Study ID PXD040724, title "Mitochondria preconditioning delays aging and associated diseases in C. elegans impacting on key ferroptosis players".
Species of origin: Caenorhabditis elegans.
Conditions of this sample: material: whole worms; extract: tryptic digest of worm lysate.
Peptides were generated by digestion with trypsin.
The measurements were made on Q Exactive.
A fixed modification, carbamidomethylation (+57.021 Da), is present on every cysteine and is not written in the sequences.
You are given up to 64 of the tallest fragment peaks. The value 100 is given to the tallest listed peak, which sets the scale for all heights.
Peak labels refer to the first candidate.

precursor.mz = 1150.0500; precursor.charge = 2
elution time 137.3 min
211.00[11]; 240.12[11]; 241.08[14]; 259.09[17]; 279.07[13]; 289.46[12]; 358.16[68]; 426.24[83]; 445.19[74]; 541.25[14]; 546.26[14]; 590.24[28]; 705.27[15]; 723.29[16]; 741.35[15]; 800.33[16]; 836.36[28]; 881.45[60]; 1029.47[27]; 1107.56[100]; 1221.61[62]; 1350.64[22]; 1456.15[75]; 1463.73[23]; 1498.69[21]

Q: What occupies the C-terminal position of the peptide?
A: It is lysine (K).

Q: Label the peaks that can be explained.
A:
  881.45 y7+
  1107.56 y9+
  1221.61 y10+
  1350.64 y11+
  1463.73 y12+
  259.09 b2+
  358.16 b3+
  445.19 b4+
  723.29 b6+
  836.36 b7+
  241.08 b2-H2O+
  590.24 b5-H2O+
  705.27 b6-H2O+
  1498.69 b13-NH3+

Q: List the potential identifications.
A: [Acetyl]-SEVSYDILENPEPNSHLWK
Estimated probability: 99%